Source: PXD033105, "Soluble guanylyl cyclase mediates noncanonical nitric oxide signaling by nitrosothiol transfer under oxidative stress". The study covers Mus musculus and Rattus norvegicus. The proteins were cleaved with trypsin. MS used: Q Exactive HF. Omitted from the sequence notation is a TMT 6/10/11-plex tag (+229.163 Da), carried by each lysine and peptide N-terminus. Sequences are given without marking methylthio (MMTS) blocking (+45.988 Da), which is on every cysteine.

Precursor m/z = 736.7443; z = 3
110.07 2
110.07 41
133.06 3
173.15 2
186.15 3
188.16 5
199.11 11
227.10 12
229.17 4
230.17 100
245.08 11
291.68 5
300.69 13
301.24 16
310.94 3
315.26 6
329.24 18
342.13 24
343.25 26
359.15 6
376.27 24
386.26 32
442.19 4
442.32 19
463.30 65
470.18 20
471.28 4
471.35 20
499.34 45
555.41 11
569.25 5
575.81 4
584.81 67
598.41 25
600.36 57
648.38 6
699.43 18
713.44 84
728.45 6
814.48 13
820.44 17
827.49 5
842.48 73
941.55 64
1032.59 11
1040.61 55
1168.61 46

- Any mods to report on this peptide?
  No, none to report.

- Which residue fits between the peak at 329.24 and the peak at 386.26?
  The residue matching the gap of 57.02 is glycine (G), residue mass 57.02.

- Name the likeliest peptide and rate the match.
  - VGLVDEVVPEDQVHSK (99%)

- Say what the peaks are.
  [(230.17, "tag ion"), (713.44, "b5"), (842.48, "b6"), (584.81, "y8^2"), (463.30, "y2"), (941.55, "b7"), (600.36, "y3"), (1040.61, "b8"), (1168.61, "y8"), (499.34, "b3"), (110.07, "Imm-H"), (386.26, "b2"), (598.41, "b4"), (376.27, "y1"), (342.13, "int(PED)"), (470.18, "int(PEDQ)"), (471.35, "a3"), (329.24, "b1"), (699.43, "y4"), (301.24, "a1"), (814.48, "a6"), (300.69, "y3^2"), (227.10, "int(PE)"), (199.11, "int(PE-CO)"), (245.08, "int(DE)"), (291.68, "y3-H2O^2"), (827.49, "y5"), (569.25, "int(PEDQV)"), (575.81, "y8-H2O^2")]

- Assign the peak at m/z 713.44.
  m/z 713.44 = b5; the first 5 residues (VGLVD), charge 1+.

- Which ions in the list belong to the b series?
  b1, b2, b3, b4, b5, b6, b7 and b8.

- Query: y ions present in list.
  y1, y2, y3, y4, y5 and y8.

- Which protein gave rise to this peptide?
  Enoyl-CoA delta isomerase 1, mitochondrial (Eci1, P23965, Rattus norvegicus), residues 207 to 222.